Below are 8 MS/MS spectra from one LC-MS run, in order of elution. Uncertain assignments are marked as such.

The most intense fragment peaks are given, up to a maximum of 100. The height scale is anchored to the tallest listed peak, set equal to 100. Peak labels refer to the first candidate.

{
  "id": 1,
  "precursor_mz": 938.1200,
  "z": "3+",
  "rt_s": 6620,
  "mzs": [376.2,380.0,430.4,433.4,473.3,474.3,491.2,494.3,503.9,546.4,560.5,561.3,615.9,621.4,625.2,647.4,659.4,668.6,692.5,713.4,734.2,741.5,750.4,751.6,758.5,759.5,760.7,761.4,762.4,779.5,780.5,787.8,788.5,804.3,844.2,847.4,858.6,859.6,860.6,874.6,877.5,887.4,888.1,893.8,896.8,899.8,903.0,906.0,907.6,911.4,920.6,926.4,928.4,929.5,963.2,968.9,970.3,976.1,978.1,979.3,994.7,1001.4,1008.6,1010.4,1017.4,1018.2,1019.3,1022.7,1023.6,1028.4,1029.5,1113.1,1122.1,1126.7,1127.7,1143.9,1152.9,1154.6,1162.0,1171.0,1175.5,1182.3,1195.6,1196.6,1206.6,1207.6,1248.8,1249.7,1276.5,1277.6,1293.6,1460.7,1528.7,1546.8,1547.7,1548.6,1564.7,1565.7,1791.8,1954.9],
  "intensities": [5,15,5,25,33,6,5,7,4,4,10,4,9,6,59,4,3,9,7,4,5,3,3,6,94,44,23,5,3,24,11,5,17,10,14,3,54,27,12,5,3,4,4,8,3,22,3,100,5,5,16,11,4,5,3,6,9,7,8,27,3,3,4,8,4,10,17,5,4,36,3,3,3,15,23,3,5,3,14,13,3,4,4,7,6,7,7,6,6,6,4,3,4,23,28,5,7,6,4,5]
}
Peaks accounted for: {"758.5": "y5+", "625.2": "y9++", "858.6": "b6-H2O+", "759.5": "y5+ M+1", "1028.4": "b16++", "473.3": "y2+", "859.6": "y6+", "979.3": "b16-H3PO4++", "779.5": "b5+", "1546.8": "b12-H2O+", "760.7": "y12++", "1126.7": "b8+", "380.0": "y5++", "844.2": "y13++", "1171.0": "b19++", "860.6": "y6+ M+1", "780.5": "b5+ M+1", "560.5": "y3+", "668.6": "y10++", "1248.8": "y9+", "494.3": "b2+", "692.5": "b4+", "1564.7": "b12+", "1565.7": "b12+ M+1", "1249.7": "y9+ M+1", "474.3": "y2+ M+1", "430.4": "y6++", "376.2": "y1+", "1022.7": "y7+", "761.4": "b5-H2O+", "1195.6": "b9-H3PO4+", "1017.4": "y16++", "561.3": "y3+ M+1", "1293.6": "b9+", "1023.6": "y7+ M+1", "928.4": "b15-H3PO4++", "659.4": "y10-H2O++", "762.4": "b5-H2O+ M+1", "741.5": "y5-NH3+"}
Top hit: (+229.16)-YTPTSPSYS(+79.97)PSSPEYTPTSPK(+229.16)
Confidence: tentative, 50%
Other candidates: (+229.16)-YTPTSPS(+79.97)YSPSSPEYTPTSPK(+229.16) [speculative, 35%]
The fragments leave the site open.

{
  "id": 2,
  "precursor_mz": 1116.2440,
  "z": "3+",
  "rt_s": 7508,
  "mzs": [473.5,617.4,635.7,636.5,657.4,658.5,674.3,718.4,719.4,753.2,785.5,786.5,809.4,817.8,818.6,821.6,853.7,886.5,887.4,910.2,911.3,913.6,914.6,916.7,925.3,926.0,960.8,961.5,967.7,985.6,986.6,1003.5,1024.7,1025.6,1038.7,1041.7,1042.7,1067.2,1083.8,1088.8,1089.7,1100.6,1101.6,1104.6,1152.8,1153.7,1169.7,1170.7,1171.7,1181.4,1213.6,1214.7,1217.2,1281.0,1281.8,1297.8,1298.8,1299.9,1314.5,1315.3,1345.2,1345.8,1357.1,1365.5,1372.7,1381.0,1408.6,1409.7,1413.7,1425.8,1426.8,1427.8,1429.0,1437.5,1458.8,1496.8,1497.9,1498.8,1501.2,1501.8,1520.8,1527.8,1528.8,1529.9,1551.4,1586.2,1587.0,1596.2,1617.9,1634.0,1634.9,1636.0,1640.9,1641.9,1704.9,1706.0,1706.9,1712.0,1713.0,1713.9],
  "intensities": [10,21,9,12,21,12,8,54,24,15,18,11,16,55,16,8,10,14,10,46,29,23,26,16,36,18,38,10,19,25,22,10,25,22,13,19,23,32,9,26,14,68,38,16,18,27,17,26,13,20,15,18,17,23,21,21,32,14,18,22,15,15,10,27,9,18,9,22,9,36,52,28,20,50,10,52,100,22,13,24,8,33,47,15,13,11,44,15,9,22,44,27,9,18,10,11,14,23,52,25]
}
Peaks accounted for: {"1497.9": "y13+", "1100.6": "b9+", "718.4": "b5+", "1426.8": "y12+", "1437.5": "b26++", "910.2": "y16++", "1634.9": "y14+", "1101.6": "b9+ M+1", "960.8": "b18++", "925.3": "b17++", "1527.8": "b14+", "1067.2": "y20++", "1298.8": "y11+", "1427.8": "y12+ M+1", "1365.5": "y26++", "1636.0": "y14+ M+1", "1153.7": "y10-NH3+", "1170.7": "y10+", "1088.8": "b20++", "1024.7": "b19++", "985.6": "b8+", "719.4": "b5+ M+1", "913.6": "y8+", "1042.7": "y9+", "1712.0": "b16+", "1498.8": "y13+ M+1", "1409.7": "y12-NH3+", "657.4": "y6+", "617.4": "b4+", "1181.4": "y22++", "967.7": "y17++", "785.5": "y7+", "1152.8": "b21++", "1381.0": "b25++", "1217.2": "b22++", "1345.2": "b24++", "1213.6": "b10+", "1299.9": "y11+ M+1", "886.5": "b7+", "1706.9": "y15+ M+1", "1171.7": "y10+ M+1", "1038.7": "y19++", "1706.0": "y15+", "786.5": "y7+ M+1", "887.4": "b7+ M+1", "853.7": "y15++", "473.5": "y4+", "1617.9": "y14-NH3+", "1640.9": "b15+"}
Top hit: (+229.16)-SNGETPAVDIGAADLAHAQQQQ(+0.98)QQALQVAR selected as M+1
Confidence: speculative, 35%
Other candidates: (+229.16)-SNGETPAVDIGAADLAHAQQQQQ(+0.98)QALQVAR selected as M+1 [speculative, 25%]; (+229.16)-SNGETPAVDIGAADLAHAQQQQQQ(+0.98)ALQVAR selected as M+1 [speculative, 10%]; (+229.16)-SNGETPAVDIGAADLAHAQQQ(+0.98)QQQALQVAR selected as M+1 [speculative, 10%]

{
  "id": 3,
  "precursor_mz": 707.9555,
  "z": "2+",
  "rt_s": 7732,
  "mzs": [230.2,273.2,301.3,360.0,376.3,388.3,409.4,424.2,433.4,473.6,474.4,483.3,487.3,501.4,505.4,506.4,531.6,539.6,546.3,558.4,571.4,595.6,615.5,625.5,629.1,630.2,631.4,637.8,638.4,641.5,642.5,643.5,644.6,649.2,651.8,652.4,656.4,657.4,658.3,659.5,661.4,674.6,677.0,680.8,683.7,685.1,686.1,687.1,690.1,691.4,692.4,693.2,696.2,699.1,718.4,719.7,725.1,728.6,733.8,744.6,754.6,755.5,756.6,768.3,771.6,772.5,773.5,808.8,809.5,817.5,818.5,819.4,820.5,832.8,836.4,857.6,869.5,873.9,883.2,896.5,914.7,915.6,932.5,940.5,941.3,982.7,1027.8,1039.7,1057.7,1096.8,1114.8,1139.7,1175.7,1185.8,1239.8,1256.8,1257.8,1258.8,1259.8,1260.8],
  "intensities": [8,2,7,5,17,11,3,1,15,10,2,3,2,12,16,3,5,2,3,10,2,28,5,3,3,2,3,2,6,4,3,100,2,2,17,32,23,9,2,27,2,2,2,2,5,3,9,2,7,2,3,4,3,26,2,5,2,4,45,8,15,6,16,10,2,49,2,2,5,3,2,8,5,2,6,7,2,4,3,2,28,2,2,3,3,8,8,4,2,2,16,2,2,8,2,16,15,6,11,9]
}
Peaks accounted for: {"643.5": "y4+", "772.5": "b6+", "914.7": "y7+", "659.5": "b5+", "699.1": "precursor-H2O++", "376.3": "y1+", "756.6": "y5+", "1114.8": "y9+", "505.4": "y8-H2O++", "754.6": "b6-H2O+", "433.4": "y2+", "501.4": "b3+", "388.3": "b2+", "558.4": "b4+", "744.6": "a6+", "1027.8": "y8+", "982.7": "b8+", "857.6": "y6+", "301.3": "b1+", "755.5": "b6-H2O+ M+1", "641.5": "b5-H2O+", "1039.7": "b9+", "631.4": "a5+", "483.3": "b3-H2O+", "546.3": "y3+", "625.5": "y4-H2O+", "273.2": "a1+", "773.5": "b6+ M+1", "644.6": "y4+ M+1", "915.6": "y7+ M+1"}
Top hit: (+229.16)-ASLGTLPLGK(+229.16)
Confidence: firm, 99%
Other candidates: -
PTMs: a TMT 6/10/11-plex tag on the N-terminus and a TMT 6/10/11-plex tag on K10
Precursor mass error: +0.2 ppm
Backbone bonds with an ion: 9 of 9
Residues the ladder does not order: none

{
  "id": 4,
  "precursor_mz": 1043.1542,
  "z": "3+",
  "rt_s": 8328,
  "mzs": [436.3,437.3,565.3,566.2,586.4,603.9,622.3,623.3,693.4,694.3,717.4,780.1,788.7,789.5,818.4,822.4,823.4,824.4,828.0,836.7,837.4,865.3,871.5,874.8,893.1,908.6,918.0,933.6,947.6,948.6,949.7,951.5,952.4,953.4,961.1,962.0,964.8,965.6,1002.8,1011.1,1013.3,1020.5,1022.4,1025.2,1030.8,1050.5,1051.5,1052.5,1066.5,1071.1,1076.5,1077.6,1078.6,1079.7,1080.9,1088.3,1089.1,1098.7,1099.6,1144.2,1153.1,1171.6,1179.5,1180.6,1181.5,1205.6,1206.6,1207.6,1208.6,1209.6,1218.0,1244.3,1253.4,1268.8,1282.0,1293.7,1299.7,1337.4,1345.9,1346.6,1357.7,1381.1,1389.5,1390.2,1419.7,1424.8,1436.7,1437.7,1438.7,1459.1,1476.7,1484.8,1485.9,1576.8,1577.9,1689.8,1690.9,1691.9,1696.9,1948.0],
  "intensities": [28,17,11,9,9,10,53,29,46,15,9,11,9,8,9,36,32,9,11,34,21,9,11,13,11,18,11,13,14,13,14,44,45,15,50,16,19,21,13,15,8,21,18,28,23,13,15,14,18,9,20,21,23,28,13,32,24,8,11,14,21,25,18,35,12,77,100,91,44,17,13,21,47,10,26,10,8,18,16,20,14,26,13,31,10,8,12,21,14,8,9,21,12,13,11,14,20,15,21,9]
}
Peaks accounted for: {"1205.6": "b8+", "622.3": "y6+", "693.4": "y7+", "951.5": "y9+", "822.4": "y8+", "623.3": "y6+ M+1", "1025.2": "y20++", "436.3": "y4+", "1078.6": "b18-H2O++", "1076.5": "b7+", "1179.5": "y11+", "694.3": "y7+ M+1", "947.6": "b6+", "1050.5": "y10+", "1436.7": "y14+", "565.3": "y5+", "1419.7": "y14-NH3+", "717.4": "b4+", "818.4": "b5+", "586.4": "b3+"}
Top hit: (+229.16)-QLDMTEEEPDGTLGSLEVEEAGESSSR selected as M+3
Confidence: firm, 99%
Other candidates: -
PTMs: a TMT 6/10/11-plex tag on the N-terminus
Backbone bonds with an ion: 15 of 26
Residues the ladder does not order: Q1-D3, P9-L13, G14-L16, S24-R27

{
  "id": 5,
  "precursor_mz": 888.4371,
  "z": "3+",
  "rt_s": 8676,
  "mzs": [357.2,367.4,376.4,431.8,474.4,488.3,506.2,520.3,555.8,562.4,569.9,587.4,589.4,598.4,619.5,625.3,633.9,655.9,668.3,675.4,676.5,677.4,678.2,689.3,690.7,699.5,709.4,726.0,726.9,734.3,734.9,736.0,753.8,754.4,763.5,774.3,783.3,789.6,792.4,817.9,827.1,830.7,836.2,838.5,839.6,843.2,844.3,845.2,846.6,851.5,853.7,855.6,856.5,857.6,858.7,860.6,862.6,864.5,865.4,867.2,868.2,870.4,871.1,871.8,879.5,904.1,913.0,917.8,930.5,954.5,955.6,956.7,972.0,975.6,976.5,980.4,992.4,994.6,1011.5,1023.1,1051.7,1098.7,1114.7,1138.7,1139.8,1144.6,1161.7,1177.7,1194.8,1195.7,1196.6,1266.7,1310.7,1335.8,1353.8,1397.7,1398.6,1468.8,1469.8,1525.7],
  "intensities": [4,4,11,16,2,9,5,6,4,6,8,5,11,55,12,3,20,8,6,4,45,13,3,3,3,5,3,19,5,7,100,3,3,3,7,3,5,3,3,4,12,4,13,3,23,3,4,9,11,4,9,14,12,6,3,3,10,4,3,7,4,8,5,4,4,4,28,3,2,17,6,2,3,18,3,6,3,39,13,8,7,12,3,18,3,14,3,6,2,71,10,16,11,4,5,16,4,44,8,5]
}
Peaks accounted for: {"734.9": "b10++", "1195.7": "y9+", "598.4": "y9++", "676.5": "y4+", "1468.8": "b10+", "994.6": "b15++", "913.0": "b14++", "839.6": "y5+", "633.9": "b8++", "726.0": "b10-H2O++", "975.6": "b6+", "1138.7": "b7+", "954.5": "y6+", "431.8": "b5++", "1266.7": "b8+", "1397.7": "y11+", "855.6": "b13++", "1144.6": "b18++", "1011.5": "y7+", "836.2": "y13-H2O++", "1098.7": "y8+", "619.5": "y3+", "827.1": "b12++", "846.6": "b13-H2O++", "1310.7": "y10+", "376.4": "y1+", "589.4": "y9-H2O++", "1196.6": "y9+ M+1", "862.6": "b5+", "488.3": "b6++", "845.2": "y13++", "655.9": "y10++", "1023.1": "b16++", "1469.8": "b10+ M+1", "569.9": "b7++", "1051.7": "b17++", "763.5": "y12++", "955.6": "y6+ M+1", "562.4": "y2+", "1177.7": "y9-H2O+", "587.4": "b3+", "699.5": "y11++", "1353.8": "b9+", "1525.7": "y12+", "1398.6": "y11+ M+1", "367.4": "b1+", "1335.8": "b9-H2O+", "976.5": "b6+ M+1", "1139.8": "b7+ M+1"}
Top hit: (+229.16)-HYGFQLYQSDPSGN(+0.98)YGGWK(+229.16)
Confidence: firm, 99%
Other candidates: -
PTMs: a TMT 6/10/11-plex tag on the N-terminus, deamidation on N14 and a TMT 6/10/11-plex tag on K19
Precursor mass error: +1.4 ppm
Backbone bonds with an ion: 16 of 18
Residues the ladder does not order: Y2-G3, F4-Q5

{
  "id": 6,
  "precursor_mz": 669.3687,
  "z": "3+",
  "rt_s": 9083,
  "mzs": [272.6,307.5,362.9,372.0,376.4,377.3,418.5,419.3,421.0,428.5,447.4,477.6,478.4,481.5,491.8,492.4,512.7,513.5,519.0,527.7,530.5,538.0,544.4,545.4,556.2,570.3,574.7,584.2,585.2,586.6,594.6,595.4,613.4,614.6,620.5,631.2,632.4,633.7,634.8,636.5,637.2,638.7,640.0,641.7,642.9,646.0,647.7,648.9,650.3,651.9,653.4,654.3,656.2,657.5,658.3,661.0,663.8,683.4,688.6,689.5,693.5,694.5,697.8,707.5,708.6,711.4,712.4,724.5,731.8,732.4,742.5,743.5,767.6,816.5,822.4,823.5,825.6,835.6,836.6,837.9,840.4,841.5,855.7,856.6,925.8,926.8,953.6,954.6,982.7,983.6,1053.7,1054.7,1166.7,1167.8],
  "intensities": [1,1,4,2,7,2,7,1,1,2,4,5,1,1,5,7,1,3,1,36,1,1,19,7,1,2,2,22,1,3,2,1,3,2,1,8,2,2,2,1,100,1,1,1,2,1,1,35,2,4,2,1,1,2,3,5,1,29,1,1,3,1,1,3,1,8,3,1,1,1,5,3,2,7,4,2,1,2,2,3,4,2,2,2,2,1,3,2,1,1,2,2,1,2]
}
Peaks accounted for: {"637.2": "precursor-H3PO4+++", "527.7": "b7++", "648.9": "b9++", "584.2": "b8++", "544.4": "y3+", "711.4": "y4+", "545.4": "y3+ M+1", "376.4": "y1+", "491.8": "b6++", "742.5": "y5-H3PO4+", "840.4": "y5+", "822.4": "y5-H2O+", "447.4": "y2+", "693.5": "y4-H2O+", "707.5": "b4+", "613.4": "y4-H3PO4+", "586.6": "y8++", "953.6": "y6+", "712.4": "y4+ M+1", "743.5": "y5-H3PO4+ M+1", "1053.7": "b7+", "823.5": "y5-H2O+ M+1", "835.6": "b5+", "954.6": "y6+ M+1", "841.5": "y5+ M+1", "377.3": "y1+ M+1", "694.5": "y4-H2O+ M+1", "708.6": "b4+ M+1"}
Top hit: (+229.16)-NHLLQFALES(+79.97)PAK(+229.16)
Confidence: firm, 98%
Other candidates: -
PTMs: a TMT 6/10/11-plex tag on the N-terminus, phosphorylation on S10 and a TMT 6/10/11-plex tag on K13
Precursor mass error: +1.9 ppm
Backbone bonds with an ion: 9 of 12
Residues the ladder does not order: N1-L4

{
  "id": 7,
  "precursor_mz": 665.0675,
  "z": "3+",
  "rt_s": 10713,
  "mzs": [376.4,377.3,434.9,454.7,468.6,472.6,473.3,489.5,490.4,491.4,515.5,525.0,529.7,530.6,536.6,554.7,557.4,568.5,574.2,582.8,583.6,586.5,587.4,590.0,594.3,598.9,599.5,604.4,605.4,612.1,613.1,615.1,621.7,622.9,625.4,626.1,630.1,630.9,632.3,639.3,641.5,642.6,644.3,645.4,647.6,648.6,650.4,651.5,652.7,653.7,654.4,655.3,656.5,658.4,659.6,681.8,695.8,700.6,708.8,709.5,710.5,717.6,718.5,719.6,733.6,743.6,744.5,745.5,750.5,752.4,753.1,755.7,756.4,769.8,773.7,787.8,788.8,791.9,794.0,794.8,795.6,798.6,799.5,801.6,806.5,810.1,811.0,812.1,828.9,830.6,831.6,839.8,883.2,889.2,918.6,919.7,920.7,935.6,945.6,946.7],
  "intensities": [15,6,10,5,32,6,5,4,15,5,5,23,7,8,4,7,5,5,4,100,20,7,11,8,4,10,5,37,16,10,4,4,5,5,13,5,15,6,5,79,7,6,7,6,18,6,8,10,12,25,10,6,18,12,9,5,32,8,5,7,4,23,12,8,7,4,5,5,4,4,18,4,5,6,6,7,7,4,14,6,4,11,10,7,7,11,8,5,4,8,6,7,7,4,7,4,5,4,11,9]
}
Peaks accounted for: {"582.8": "b8++", "639.3": "b9++", "604.4": "y3+", "695.8": "b10++", "468.6": "b6++", "717.6": "y4+", "525.0": "b7++", "605.4": "y3+ M+1", "490.4": "y2+", "630.1": "b9-H2O++", "376.4": "y1+", "718.5": "y4+ M+1", "945.6": "y6+", "587.4": "y3-NH3+", "798.6": "b5+", "946.7": "y6+ M+1", "830.6": "y5+", "491.4": "y2+ M+1", "557.4": "b3+", "935.6": "b6+"}
Top hit: (+229.16)-LVN(+0.98)LQHLDLLNNK(+229.16)
Confidence: good, 85%
Other candidates: (+229.16)-LVNLQ(+0.98)HLDLLNNK(+229.16) [speculative, 10%]
The fragments leave the site open.
PTMs: a TMT 6/10/11-plex tag on the N-terminus, deamidation on N3 and a TMT 6/10/11-plex tag on K13
Precursor mass error: +1.7 ppm
Backbone bonds with an ion: 9 of 12
Residues the ladder does not order: L1-N3, L4-Q5

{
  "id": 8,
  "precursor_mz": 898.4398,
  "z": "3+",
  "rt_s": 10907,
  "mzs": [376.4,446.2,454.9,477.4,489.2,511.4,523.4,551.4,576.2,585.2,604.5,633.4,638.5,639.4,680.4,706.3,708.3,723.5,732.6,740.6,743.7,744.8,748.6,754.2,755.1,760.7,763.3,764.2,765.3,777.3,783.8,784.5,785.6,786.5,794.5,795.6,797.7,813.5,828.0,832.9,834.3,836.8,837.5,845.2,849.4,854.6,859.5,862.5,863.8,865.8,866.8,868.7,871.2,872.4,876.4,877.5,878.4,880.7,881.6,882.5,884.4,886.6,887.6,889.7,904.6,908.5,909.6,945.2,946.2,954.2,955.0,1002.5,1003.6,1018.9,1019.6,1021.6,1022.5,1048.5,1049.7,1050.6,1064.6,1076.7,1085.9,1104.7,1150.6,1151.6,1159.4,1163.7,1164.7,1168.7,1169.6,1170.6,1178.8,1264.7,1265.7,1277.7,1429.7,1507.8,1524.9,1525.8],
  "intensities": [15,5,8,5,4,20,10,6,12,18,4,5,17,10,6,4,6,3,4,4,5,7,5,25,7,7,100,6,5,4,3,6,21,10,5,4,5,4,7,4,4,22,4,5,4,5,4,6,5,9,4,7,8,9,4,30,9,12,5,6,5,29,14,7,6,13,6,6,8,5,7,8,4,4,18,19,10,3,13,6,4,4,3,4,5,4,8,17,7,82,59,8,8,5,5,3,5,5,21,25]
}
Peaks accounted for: {"763.3": "y10++", "1168.7": "b8+", "1169.6": "b8+ M+1", "886.6": "y5+", "754.2": "y10-H2O++", "836.8": "y11++", "785.6": "y4+", "1524.9": "y10+", "511.4": "b7++", "1021.6": "b7+", "638.5": "y3+", "1163.7": "y7+", "376.4": "y1+", "887.6": "y5+ M+1", "908.5": "b6+", "1049.7": "y6+", "1022.5": "b7+ M+1", "523.4": "y2+", "786.5": "y4+ M+1", "1164.7": "y7+ M+1", "1050.6": "y6+ M+1", "680.4": "b4+", "909.6": "b6+ M+1", "551.4": "b3+", "794.5": "b5+", "1264.7": "y8+", "795.6": "b5+ M+1"}
Top hit: (+229.16)-SAYENNLM(+15.99)PYTNYTFDFK(+229.16) selected as M+1
Confidence: good, 90%
Other candidates: (+229.16)-SAYENNLM(+15.99)PYTN(+0.98)YTFDFK(+229.16) [speculative, 5%]
The extra dalton could be deamidation or an isotope peak.
PTMs: a TMT 6/10/11-plex tag on the N-terminus, oxidation on M8 and a TMT 6/10/11-plex tag on K18
Backbone bonds with an ion: 14 of 17
Residues the ladder does not order: S1-Y3, P9-Y10

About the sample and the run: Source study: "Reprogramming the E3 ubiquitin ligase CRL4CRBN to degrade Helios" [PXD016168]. Species: Homo sapiens. Protease: trypsin. MS/MS on Orbitrap Fusion Lumos, fragmentation by CID. Fragment masses are of low resolution, good to about 0.5 m/z.